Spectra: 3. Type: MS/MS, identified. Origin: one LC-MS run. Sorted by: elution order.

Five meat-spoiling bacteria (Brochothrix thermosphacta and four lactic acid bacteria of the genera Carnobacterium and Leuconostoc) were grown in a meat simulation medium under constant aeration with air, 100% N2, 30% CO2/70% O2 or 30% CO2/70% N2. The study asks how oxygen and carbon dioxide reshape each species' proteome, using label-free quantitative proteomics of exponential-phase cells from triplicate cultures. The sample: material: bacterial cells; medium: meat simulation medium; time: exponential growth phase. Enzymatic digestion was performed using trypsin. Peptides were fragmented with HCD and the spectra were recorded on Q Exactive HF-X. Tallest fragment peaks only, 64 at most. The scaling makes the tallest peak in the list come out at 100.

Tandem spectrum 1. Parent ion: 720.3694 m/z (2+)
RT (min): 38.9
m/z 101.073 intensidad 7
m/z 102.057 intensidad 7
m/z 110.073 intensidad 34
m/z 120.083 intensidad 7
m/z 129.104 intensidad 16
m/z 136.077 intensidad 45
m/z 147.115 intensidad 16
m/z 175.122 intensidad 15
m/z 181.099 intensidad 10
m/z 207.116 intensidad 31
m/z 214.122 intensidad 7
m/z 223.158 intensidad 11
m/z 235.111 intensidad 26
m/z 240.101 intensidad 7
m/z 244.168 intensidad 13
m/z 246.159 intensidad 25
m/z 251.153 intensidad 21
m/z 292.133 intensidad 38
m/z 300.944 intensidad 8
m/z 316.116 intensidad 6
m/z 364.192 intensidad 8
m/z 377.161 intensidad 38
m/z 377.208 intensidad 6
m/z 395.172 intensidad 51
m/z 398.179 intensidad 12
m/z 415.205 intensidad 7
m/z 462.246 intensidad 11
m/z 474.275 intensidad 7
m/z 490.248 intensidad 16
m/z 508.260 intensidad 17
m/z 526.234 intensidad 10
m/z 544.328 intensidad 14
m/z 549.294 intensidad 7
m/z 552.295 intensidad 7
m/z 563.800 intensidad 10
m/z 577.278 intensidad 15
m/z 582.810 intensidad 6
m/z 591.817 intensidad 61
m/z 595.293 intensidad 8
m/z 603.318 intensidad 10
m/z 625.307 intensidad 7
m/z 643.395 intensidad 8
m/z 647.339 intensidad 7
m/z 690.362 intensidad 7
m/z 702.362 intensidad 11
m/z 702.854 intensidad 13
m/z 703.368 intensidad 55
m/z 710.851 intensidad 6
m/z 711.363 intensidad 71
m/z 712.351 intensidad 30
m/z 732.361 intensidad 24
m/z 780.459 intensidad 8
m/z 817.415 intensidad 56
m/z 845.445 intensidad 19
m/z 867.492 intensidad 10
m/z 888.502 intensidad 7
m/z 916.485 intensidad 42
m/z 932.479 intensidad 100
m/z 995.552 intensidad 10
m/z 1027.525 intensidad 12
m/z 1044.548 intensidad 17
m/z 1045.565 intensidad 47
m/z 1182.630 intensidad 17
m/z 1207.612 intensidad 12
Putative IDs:
1) EQHLSIEEVEAR | 99%
Ion assignments:
m/z 101.073 intensidad 7 [Q immonium]
m/z 102.057 intensidad 7 [a1]
m/z 110.073 intensidad 34 [H immonium]
m/z 120.083 intensidad 7 [unassigned]
m/z 129.104 intensidad 16 [unassigned]
m/z 136.077 intensidad 45 [unassigned]
m/z 147.115 intensidad 16 [unassigned]
m/z 175.122 intensidad 15 [y1]
m/z 181.099 intensidad 10 [unassigned]
m/z 207.116 intensidad 31 [unassigned]
m/z 214.122 intensidad 7 [unassigned]
m/z 223.158 intensidad 11 [internal HL-CO]
m/z 235.111 intensidad 26 [unassigned]
m/z 240.101 intensidad 7 [b2-H2O]
m/z 244.168 intensidad 13 [unassigned]
m/z 246.159 intensidad 25 [y2]
m/z 251.153 intensidad 21 [internal HL]
m/z 292.133 intensidad 38 [unassigned]
m/z 300.944 intensidad 8 [unassigned]
m/z 316.116 intensidad 6 [unassigned]
m/z 364.192 intensidad 8 [unassigned]
m/z 377.161 intensidad 38 [b3-H2O]
m/z 377.208 intensidad 6 [unassigned]
m/z 395.172 intensidad 51 [b3]
m/z 398.179 intensidad 12 [unassigned]
m/z 415.205 intensidad 7 [unassigned]
m/z 462.246 intensidad 11 [unassigned]
m/z 474.275 intensidad 7 [y4]
m/z 490.248 intensidad 16 [b4-H2O]
m/z 508.260 intensidad 17 [b4]
m/z 526.234 intensidad 10 [unassigned]
m/z 544.328 intensidad 14 [unassigned]
m/z 549.294 intensidad 7 [unassigned]
m/z 552.295 intensidad 7 [unassigned]
m/z 563.800 intensidad 10 [unassigned]
m/z 577.278 intensidad 15 [b5-H2O]
m/z 582.810 intensidad 6 [y10-H2O^2]
m/z 591.817 intensidad 61 [y10^2]
m/z 595.293 intensidad 8 [b5]
m/z 603.318 intensidad 10 [y5]
m/z 625.307 intensidad 7 [unassigned]
m/z 643.395 intensidad 8 [unassigned]
m/z 647.339 intensidad 7 [y11-NH3^2]
m/z 690.362 intensidad 7 [b6-H2O]
m/z 702.362 intensidad 11 [unassigned]
m/z 702.854 intensidad 13 [unassigned]
m/z 703.368 intensidad 55 [unassigned]
m/z 710.851 intensidad 6 [unassigned]
m/z 711.363 intensidad 71 [p-H2O^2]
m/z 712.351 intensidad 30 [unassigned]
m/z 732.361 intensidad 24 [y6]
m/z 780.459 intensidad 8 [unassigned]
m/z 817.415 intensidad 56 [unassigned]
m/z 845.445 intensidad 19 [y7]
m/z 867.492 intensidad 10 [unassigned]
m/z 888.502 intensidad 7 [unassigned]
m/z 916.485 intensidad 42 [unassigned]
m/z 932.479 intensidad 100 [y8]
m/z 995.552 intensidad 10 [unassigned]
m/z 1027.525 intensidad 12 [unassigned]
m/z 1044.548 intensidad 17 [unassigned]
m/z 1045.565 intensidad 47 [y9]
m/z 1182.630 intensidad 17 [y10]
m/z 1207.612 intensidad 12 [unassigned]

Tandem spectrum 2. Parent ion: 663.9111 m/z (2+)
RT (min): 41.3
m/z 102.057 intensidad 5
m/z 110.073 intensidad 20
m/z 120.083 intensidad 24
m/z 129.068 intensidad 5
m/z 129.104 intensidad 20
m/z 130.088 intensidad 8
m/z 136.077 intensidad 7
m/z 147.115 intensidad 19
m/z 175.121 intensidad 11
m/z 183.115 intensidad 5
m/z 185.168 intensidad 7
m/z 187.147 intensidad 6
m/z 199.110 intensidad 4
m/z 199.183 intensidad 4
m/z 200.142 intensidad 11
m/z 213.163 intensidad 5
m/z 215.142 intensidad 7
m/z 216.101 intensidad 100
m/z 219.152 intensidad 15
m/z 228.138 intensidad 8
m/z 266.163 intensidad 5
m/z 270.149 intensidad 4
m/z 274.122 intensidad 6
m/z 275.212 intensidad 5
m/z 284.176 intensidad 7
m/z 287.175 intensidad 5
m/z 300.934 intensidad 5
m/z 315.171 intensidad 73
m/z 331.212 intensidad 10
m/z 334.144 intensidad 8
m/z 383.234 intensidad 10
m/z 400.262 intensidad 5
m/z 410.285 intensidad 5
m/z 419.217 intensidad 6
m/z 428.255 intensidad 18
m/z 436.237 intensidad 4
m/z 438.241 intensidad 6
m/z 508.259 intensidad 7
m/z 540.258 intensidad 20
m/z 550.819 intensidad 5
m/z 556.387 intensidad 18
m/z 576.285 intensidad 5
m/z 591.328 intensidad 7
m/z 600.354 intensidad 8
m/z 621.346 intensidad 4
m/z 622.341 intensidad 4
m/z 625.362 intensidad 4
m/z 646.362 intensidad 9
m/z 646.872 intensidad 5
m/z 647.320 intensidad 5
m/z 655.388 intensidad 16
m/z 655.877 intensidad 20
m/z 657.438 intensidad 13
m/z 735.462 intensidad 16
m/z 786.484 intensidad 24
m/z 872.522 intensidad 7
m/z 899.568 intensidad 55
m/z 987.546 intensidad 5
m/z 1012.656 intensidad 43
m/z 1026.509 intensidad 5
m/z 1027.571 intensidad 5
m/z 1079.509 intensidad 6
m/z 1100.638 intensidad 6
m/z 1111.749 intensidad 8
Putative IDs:
1) TNVIIETPALKK | 99%
Ion assignments:
m/z 102.057 intensidad 5 [E immonium]
m/z 110.073 intensidad 20 [unassigned]
m/z 120.083 intensidad 24 [unassigned]
m/z 129.068 intensidad 5 [unassigned]
m/z 129.104 intensidad 20 [y1-H2O]
m/z 130.088 intensidad 8 [y1-NH3]
m/z 136.077 intensidad 7 [unassigned]
m/z 147.115 intensidad 19 [y1]
m/z 175.121 intensidad 11 [unassigned]
m/z 183.115 intensidad 5 [unassigned]
m/z 185.168 intensidad 7 [internal VI-CO]
m/z 187.147 intensidad 6 [unassigned]
m/z 199.110 intensidad 4 [internal TP]
m/z 199.183 intensidad 4 [unassigned]
m/z 200.142 intensidad 11 [unassigned]
m/z 213.163 intensidad 5 [internal VI]
m/z 215.142 intensidad 7 [unassigned]
m/z 216.101 intensidad 100 [b2]
m/z 219.152 intensidad 15 [unassigned]
m/z 228.138 intensidad 8 [unassigned]
m/z 266.163 intensidad 5 [unassigned]
m/z 270.149 intensidad 4 [internal TPA]
m/z 274.122 intensidad 6 [unassigned]
m/z 275.212 intensidad 5 [y2]
m/z 284.176 intensidad 7 [unassigned]
m/z 287.175 intensidad 5 [a3]
m/z 300.934 intensidad 5 [unassigned]
m/z 315.171 intensidad 73 [b3]
m/z 331.212 intensidad 10 [unassigned]
m/z 334.144 intensidad 8 [unassigned]
m/z 383.234 intensidad 10 [internal TPAL]
m/z 400.262 intensidad 5 [a4]
m/z 410.285 intensidad 5 [unassigned]
m/z 419.217 intensidad 6 [unassigned]
m/z 428.255 intensidad 18 [b4]
m/z 436.237 intensidad 4 [unassigned]
m/z 438.241 intensidad 6 [unassigned]
m/z 508.259 intensidad 7 [unassigned]
m/z 540.258 intensidad 20 [unassigned]
m/z 550.819 intensidad 5 [unassigned]
m/z 556.387 intensidad 18 [y5]
m/z 576.285 intensidad 5 [unassigned]
m/z 591.328 intensidad 7 [unassigned]
m/z 600.354 intensidad 8 [unassigned]
m/z 621.346 intensidad 4 [unassigned]
m/z 622.341 intensidad 4 [unassigned]
m/z 625.362 intensidad 4 [unassigned]
m/z 646.362 intensidad 9 [unassigned]
m/z 646.872 intensidad 5 [unassigned]
m/z 647.320 intensidad 5 [unassigned]
m/z 655.388 intensidad 16 [unassigned]
m/z 655.877 intensidad 20 [unassigned]
m/z 657.438 intensidad 13 [y6]
m/z 735.462 intensidad 16 [unassigned]
m/z 786.484 intensidad 24 [y7]
m/z 872.522 intensidad 7 [unassigned]
m/z 899.568 intensidad 55 [y8]
m/z 987.546 intensidad 5 [unassigned]
m/z 1012.656 intensidad 43 [y9]
m/z 1026.509 intensidad 5 [unassigned]
m/z 1027.571 intensidad 5 [unassigned]
m/z 1079.509 intensidad 6 [unassigned]
m/z 1100.638 intensidad 6 [unassigned]
m/z 1111.749 intensidad 8 [unassigned]

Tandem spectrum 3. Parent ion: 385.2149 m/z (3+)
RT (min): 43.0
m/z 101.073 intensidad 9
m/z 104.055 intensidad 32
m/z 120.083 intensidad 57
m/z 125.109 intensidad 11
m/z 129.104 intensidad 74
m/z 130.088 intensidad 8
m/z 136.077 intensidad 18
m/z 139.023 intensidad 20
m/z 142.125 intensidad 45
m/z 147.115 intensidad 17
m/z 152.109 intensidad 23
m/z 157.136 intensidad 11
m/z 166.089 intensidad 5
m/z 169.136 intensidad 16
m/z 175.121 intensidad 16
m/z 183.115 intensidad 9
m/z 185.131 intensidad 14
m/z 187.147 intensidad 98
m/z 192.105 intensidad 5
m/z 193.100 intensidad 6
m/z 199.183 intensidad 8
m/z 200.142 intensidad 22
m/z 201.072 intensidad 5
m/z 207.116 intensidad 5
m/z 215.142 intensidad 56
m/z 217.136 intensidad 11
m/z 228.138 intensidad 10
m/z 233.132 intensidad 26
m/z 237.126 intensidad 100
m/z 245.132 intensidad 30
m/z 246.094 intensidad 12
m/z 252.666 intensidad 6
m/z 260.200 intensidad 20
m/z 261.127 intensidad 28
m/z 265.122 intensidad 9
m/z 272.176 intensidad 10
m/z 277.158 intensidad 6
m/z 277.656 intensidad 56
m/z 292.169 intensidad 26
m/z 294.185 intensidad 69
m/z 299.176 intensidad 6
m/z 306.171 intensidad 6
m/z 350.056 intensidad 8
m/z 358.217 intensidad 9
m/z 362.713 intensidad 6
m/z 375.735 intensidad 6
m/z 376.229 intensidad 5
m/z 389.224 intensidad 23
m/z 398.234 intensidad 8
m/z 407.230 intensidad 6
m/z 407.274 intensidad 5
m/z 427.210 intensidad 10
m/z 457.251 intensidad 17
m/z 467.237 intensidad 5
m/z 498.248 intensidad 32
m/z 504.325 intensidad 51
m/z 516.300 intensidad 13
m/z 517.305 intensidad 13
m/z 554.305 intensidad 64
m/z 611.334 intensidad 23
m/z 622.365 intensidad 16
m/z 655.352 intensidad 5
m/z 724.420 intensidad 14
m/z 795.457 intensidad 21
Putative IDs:
1) MNIALIAHDR | 90%
Ion assignments:
m/z 101.073 intensidad 9 [unassigned]
m/z 104.055 intensidad 32 [M immonium]
m/z 120.083 intensidad 57 [unassigned]
m/z 125.109 intensidad 11 [unassigned]
m/z 129.104 intensidad 74 [unassigned]
m/z 130.088 intensidad 8 [unassigned]
m/z 136.077 intensidad 18 [unassigned]
m/z 139.023 intensidad 20 [unassigned]
m/z 142.125 intensidad 45 [unassigned]
m/z 147.115 intensidad 17 [unassigned]
m/z 152.109 intensidad 23 [unassigned]
m/z 157.136 intensidad 11 [unassigned]
m/z 166.089 intensidad 5 [unassigned]
m/z 169.136 intensidad 16 [unassigned]
m/z 175.121 intensidad 16 [y1]
m/z 183.115 intensidad 9 [unassigned]
m/z 185.131 intensidad 14 [unassigned]
m/z 187.147 intensidad 98 [unassigned]
m/z 192.105 intensidad 5 [unassigned]
m/z 193.100 intensidad 6 [unassigned]
m/z 199.183 intensidad 8 [unassigned]
m/z 200.142 intensidad 22 [unassigned]
m/z 201.072 intensidad 5 [unassigned]
m/z 207.116 intensidad 5 [unassigned]
m/z 215.142 intensidad 56 [unassigned]
m/z 217.136 intensidad 11 [unassigned]
m/z 228.138 intensidad 10 [unassigned]
m/z 233.132 intensidad 26 [unassigned]
m/z 237.126 intensidad 100 [unassigned]
m/z 245.132 intensidad 30 [unassigned]
m/z 246.094 intensidad 12 [b2]
m/z 252.666 intensidad 6 [unassigned]
m/z 260.200 intensidad 20 [unassigned]
m/z 261.127 intensidad 28 [unassigned]
m/z 265.122 intensidad 9 [unassigned]
m/z 272.176 intensidad 10 [unassigned]
m/z 277.158 intensidad 6 [unassigned]
m/z 277.656 intensidad 56 [unassigned]
m/z 292.169 intensidad 26 [unassigned]
m/z 294.185 intensidad 69 [unassigned]
m/z 299.176 intensidad 6 [unassigned]
m/z 306.171 intensidad 6 [y5^2]
m/z 350.056 intensidad 8 [unassigned]
m/z 358.217 intensidad 9 [unassigned]
m/z 362.713 intensidad 6 [y6^2]
m/z 375.735 intensidad 6 [unassigned]
m/z 376.229 intensidad 5 [unassigned]
m/z 389.224 intensidad 23 [y7-H2O^2]
m/z 398.234 intensidad 8 [y7^2]
m/z 407.230 intensidad 6 [unassigned]
m/z 407.274 intensidad 5 [unassigned]
m/z 427.210 intensidad 10 [y3]
m/z 457.251 intensidad 17 [unassigned]
m/z 467.237 intensidad 5 [unassigned]
m/z 498.248 intensidad 32 [y4]
m/z 504.325 intensidad 51 [unassigned]
m/z 516.300 intensidad 13 [unassigned]
m/z 517.305 intensidad 13 [unassigned]
m/z 554.305 intensidad 64 [unassigned]
m/z 611.334 intensidad 23 [y5]
m/z 622.365 intensidad 16 [unassigned]
m/z 655.352 intensidad 5 [unassigned]
m/z 724.420 intensidad 14 [y6]
m/z 795.457 intensidad 21 [y7]